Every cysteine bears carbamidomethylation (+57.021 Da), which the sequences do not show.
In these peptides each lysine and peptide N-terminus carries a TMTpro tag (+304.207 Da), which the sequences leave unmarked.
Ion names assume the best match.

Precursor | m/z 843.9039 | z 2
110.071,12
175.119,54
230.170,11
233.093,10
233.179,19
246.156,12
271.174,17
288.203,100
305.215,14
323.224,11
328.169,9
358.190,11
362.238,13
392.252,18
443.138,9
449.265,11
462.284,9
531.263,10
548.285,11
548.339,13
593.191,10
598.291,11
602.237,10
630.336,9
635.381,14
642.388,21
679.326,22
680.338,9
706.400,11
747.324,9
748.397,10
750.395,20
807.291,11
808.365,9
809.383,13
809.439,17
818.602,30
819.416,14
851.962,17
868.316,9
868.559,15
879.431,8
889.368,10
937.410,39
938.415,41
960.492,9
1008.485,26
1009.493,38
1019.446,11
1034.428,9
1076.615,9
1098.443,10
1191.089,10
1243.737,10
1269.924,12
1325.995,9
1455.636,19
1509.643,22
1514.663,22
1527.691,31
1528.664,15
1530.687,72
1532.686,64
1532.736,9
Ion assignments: 175.119 y1 +R, 288.203 y2 +L, 548.285 y4 +ME, 679.326 y5 +M, 808.365 y6 +E, 937.410 y7 +E, 362.238 b1 +G, 449.265 b2 +S, 548.339 b3 +V, 750.395 b5 +SD, 879.431 b6 +E, 1008.485 b7 +E, 271.174 y2-NH3, 531.263 y4-NH3, 1034.428 y8-H2O, 305.215 whole tag, 938.415 y7 iso1
Peptide: GSVSDEEMMELR, 0.99
Calculated monoisotopic mass: 1685.7925 Da
Precursor error: +0.4 ppm
Bonds covered: 9 of 11
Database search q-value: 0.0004
Precursor neutral mass: 1685.793 Da
Order not shown by the fragments: S4-D5, M9-E10

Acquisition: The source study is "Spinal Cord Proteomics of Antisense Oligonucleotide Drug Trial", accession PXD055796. This sample is of Homo sapiens origin. Sample conditions: run type: fraction series; material: spinal cord tissue; extract: high-pH reversed-phase peptide fraction; fraction: 28. The digestion used trypsin. Spectra from Orbitrap Astral, fragmentation method HCD.